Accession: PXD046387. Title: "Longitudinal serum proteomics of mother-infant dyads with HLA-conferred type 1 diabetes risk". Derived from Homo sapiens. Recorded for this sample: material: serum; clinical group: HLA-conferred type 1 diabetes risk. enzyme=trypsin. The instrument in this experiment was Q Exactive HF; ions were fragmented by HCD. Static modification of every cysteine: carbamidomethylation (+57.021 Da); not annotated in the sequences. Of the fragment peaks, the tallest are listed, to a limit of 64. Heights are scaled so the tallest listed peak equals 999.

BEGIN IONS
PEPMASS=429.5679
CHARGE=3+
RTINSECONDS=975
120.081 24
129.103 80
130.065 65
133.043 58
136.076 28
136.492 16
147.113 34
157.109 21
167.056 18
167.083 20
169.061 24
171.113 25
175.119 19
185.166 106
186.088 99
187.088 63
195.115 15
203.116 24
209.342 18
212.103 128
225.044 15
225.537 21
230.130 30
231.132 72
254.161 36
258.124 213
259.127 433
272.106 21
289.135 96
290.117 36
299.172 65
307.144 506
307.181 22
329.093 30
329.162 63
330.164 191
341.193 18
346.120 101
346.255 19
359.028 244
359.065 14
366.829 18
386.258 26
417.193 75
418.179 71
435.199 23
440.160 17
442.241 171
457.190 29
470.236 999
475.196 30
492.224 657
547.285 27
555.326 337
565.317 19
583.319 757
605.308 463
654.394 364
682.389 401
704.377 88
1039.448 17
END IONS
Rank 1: RPSEIVIGQCK
Confidence: 99%
Formula: C54H95N17O17S | Calculated mass: 1285.6813 Da | Mass error: +0.5 ppm | Intensity explained: 75% | Backbone bonds with an ion: 9 of 10 | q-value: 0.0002 | Protein: Histidine-rich glycoprotein (HRG, P04196) | Taxon: Homo sapiens | Neutral mass: 1285.682 Da | Stretches of unproven order: R1-P2
Ions assigned: y1-H2O 129.103 | immonium C(cam) 133.043 | y1 147.113 | int. IG 171.113 | int. GQ 186.088 | b2 254.161 | y2-H2O 289.135 | y2-NH3 290.117 | int. IGQ 299.172 | y2 307.144 | int. SEI 330.164 | b3 341.193 | int. GQC 346.120 | y3-H2O 417.193 | y3-NH3 418.179 | y3 435.199 | a4 442.241 | b4 470.236 | y4-NH3 475.196 | y4 492.224 | a5 555.326 | b5 583.319 | y5 605.308 | a6 654.394 | b6 682.389 | y6 704.377